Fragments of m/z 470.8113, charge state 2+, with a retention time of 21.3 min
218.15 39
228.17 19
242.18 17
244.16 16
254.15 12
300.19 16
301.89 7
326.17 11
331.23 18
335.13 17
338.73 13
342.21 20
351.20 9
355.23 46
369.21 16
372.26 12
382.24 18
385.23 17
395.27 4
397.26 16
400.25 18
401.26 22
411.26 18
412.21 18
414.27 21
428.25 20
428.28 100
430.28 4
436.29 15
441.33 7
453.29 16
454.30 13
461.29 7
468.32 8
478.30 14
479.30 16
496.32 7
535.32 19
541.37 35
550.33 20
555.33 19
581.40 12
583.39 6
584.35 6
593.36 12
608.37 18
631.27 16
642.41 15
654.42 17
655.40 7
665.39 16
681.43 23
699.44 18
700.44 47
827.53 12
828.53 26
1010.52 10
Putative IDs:
- LKGTLPLAK (0.99)
Mods: none | Molecular formula: C44H81N11O11 | Precursor neutral mass: 939.608 Da | Order not shown by the fragments: A8-K9
Assignments: 428.28: y4, 218.15: y2, 541.37: y5, 681.43: y7-H2O, 414.27: y8²⁺, 699.44: y7, 331.23: y3, 411.26: y4-NH3, 382.24: b4-H2O, 400.25: b4, 242.18: b2, 642.41: y6, 827.53: y8, 372.26: a4, 593.36: b6-NH3

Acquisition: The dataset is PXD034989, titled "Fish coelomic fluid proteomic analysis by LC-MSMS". Peptides were produced with trypsin as the protease. Recorded on timsTOF Pro.